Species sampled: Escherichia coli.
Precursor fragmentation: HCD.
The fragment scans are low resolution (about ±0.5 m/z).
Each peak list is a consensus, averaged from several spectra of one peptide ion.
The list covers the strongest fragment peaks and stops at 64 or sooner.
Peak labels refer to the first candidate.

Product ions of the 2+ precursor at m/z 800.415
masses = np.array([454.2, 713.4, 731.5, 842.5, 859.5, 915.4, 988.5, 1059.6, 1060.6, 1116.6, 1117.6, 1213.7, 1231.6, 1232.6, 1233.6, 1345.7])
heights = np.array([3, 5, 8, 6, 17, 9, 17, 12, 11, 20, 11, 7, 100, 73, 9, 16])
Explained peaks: 731.5 (y(7)), 842.5 (y(8)-NH3), 859.5 (y(8)), 988.5 (y(9)), 1059.6 (y(10)), 1116.6 (y(11)), 1117.6 (y(11) isotope), 1213.7 (y(12)-H2O), 1231.6 (y(12)), 1232.6 (y(12) isotope)
Proposed peptide: VGVIN(deam)GAEQDVAEVAK
Estimated confidence: 90%
Formula: C68H114N18O26 | Theoretical neutral mass: 1598.8152 Da | Intensity explained: 84% | Backbone bonds with an ion: 6 of 15 | Protein match: Lipoprotein 28 (nlpA, P04846) | Location: 36-51 | Protein's organism: Escherichia coli | Stretches of unproven order: V1-I4, D10-K16